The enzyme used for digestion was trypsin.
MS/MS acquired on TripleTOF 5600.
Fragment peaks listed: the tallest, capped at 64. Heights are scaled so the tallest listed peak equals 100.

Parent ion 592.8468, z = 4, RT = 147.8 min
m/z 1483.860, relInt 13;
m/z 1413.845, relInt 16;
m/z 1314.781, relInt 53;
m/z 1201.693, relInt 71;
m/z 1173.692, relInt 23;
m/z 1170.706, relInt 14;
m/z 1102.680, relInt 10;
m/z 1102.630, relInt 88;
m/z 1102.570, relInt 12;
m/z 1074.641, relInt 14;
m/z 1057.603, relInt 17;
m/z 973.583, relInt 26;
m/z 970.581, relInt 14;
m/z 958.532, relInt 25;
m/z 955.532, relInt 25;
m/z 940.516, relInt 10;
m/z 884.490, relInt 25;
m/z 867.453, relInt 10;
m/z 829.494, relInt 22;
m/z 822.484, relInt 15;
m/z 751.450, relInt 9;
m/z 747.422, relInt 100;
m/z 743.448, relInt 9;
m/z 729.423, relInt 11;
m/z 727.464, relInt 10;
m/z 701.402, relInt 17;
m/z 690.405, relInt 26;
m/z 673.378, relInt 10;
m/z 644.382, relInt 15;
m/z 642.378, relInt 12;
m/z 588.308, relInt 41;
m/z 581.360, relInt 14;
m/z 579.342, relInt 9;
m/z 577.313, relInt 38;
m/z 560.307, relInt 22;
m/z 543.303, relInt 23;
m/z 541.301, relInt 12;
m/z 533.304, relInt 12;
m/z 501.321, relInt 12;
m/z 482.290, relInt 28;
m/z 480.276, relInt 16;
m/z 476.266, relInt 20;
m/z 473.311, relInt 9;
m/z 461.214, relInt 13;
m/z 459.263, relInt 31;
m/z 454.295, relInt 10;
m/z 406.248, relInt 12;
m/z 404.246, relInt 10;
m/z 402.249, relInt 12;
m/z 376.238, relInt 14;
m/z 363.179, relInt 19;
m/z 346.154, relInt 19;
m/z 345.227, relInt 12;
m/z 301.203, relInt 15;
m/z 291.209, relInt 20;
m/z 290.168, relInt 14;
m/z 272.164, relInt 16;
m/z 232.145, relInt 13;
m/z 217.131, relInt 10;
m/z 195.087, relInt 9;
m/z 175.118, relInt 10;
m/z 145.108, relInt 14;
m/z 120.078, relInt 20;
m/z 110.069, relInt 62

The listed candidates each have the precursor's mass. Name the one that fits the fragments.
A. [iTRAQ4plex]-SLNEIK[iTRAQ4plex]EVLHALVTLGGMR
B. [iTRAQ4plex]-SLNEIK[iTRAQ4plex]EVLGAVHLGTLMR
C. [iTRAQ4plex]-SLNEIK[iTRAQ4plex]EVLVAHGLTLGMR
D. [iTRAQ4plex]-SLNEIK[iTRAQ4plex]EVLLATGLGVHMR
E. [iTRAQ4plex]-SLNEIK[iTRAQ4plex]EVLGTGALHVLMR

Candidate C: [iTRAQ4plex]-SLNEIK[iTRAQ4plex]EVLVAHGLTLGMR. b and y ions matched to peaks: 11 for A, 12 for B, 18 for C, 10 for D and 10 for E.

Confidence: near certain
Assignments: 747.422 (y7) | 1102.630 (b7) | 1201.693 (b8) | 110.069 (immonium H) | 1314.781 (b9) | 588.308 (b4) | 577.313 (y5) | 459.263 (b3) | 973.583 (b6) | 690.405 (y6) | 884.490 (y8) | 955.532 (y9) | 543.303 (b7-NH3 2+) | 476.266 (y4) | 346.154 (y3-NH3) | 363.179 (y3) | 701.402 (b5) | 1413.845 (b10) | 1074.641 (a7) | 145.108 (intact tag) | 232.145 (b1) | 402.249 (int. K[iTRAQ4plex]E) | 345.227 (b2) | 673.378 (y6-NH3) | 175.118 (y1) | 867.453 (y8-NH3) | 195.087 (int. HG)